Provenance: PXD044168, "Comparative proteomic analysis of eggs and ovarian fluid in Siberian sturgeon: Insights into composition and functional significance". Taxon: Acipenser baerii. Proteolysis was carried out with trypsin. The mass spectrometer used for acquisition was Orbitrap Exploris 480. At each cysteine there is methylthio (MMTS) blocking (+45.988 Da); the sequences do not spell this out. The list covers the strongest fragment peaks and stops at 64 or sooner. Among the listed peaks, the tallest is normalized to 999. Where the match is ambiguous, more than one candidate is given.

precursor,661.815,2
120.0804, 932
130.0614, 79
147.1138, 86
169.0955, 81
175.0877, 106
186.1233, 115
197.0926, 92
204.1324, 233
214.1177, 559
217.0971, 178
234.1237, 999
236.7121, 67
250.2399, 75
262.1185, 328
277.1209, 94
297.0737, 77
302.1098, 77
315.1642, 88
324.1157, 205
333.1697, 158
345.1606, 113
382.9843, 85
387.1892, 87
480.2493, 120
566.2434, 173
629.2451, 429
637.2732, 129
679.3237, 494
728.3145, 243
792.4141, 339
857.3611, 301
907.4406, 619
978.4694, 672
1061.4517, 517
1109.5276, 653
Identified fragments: y2 +CR 324.1157 | y4 +LE 566.2434 | y5 +L 679.3237 | y6 +I 792.4141 | y7 +D 907.4406 | y8 +A 978.4694 | y9 +M 1109.5276 | b2 +VN 214.1177 | b3 +M 345.1606 | b2-NH3 197.0926 | a2 186.1233
Match: VNMADILLECR
Confidence: almost certain
Modifications: only the fixed ones | Monoisotopic mass: 1321.6192 Da | Intensity explained: 42% | Bond coverage: 7 of 10 | Measured neutral mass: 1321.615 Da | Residues the ladder does not order: V1-N2, L8-E9, C10-R11
Probable co-eluting peptide: NFGFEVCFEGK, 2+, precursor 661.78. Ions: y1 147.1138 | y2 204.1324 | b2 262.1185 | y4 480.2493 | y5 629.2451 | y6 728.3145 | y9 1061.4517